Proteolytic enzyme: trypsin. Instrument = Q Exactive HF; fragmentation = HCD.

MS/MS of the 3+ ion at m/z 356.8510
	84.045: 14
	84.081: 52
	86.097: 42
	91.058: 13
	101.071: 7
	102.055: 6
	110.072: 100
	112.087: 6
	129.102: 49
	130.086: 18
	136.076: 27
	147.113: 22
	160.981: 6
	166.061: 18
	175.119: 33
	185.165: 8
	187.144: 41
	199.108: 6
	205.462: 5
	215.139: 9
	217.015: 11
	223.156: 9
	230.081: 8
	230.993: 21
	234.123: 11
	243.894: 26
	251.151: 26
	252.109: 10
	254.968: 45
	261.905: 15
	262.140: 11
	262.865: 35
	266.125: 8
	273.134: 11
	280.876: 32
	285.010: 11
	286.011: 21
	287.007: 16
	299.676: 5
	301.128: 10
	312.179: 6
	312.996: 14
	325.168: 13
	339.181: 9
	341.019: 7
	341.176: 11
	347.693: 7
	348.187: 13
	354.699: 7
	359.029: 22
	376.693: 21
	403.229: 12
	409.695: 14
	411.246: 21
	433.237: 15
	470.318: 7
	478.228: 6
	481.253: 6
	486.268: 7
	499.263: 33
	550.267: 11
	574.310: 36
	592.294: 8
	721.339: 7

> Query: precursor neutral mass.
The neutral mass is 1067.531 Da, from (m/z − 1.00728) × 3.

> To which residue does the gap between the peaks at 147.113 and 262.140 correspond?
gap=115.027; residue=aspartate (D); residue mass=115.027

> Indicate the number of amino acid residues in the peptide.
9 residues.

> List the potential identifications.
LHPESKDDK
Reliability: near certain

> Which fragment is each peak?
[(110.072, "immonium H"), (84.081, "immonium K-NH3"), (129.102, "y(1)-H2O"), (86.097, "immonium L/I"), (251.151, "b(2)"), (147.113, "y(1)"), (130.086, "y(1)-NH3"), (84.045, "immonium E-H2O"), (409.695, "y(7)²⁺"), (262.140, "y(2)"), (223.156, "a(2)"), (592.294, "y(5)"), (721.339, "y(6)"), (102.055, "immonium E"), (478.228, "y(8)²⁺")]